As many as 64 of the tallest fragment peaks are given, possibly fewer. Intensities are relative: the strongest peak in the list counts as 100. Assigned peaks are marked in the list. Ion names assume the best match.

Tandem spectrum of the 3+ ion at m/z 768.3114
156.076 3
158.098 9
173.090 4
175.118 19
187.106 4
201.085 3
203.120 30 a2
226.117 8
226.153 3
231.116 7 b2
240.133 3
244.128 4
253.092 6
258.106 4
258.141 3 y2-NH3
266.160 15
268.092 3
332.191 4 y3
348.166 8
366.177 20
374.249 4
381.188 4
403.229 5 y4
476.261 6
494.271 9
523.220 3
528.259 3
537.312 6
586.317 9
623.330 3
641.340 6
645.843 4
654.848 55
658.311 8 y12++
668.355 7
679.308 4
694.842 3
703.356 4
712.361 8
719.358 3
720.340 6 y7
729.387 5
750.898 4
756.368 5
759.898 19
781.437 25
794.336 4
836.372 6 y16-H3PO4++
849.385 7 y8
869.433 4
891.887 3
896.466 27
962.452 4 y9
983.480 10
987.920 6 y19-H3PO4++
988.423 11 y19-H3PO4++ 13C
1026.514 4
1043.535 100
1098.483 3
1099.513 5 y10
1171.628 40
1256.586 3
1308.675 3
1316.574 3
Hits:
- MVSSEGS[Phospho]TESEHLEGMEAGQK: very low
- MVSSEGST[Phospho]ESEHLEGMEAGQK: very low
- MVSSEGSTES[Phospho]EHLEGMEAGQK: very low
- MVSS[Phospho]EGSTESEHLEGMEAGQK: very low
Measured neutral mass: 2301.912 Da
Further peaks fit a co-eluting peptide: LDHKFDLMYAKR (2+), giving y1 175.118, b3 366.177, y3 374.249, b4 494.271, y4 537.312, b5 641.340, y5 668.355, b6 756.368, y6 781.437, y7 896.466, y8 1043.535, y9 1171.628

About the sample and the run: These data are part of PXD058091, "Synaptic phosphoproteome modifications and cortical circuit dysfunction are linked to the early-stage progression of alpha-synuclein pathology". The sample derives from Mus musculus. Conditions of this sample: strain: C57; material: sensorimotor cortex homogenate; treatment: alpha-synuclein preformed fibrils; time: 3 months post-injection; extract: phosphopeptide enrichment (PolyMAC). The peptides result from digestion with trypsin. The measurements used Orbitrap Fusion Lumos as the mass spectrometer and HCD for fragmentation.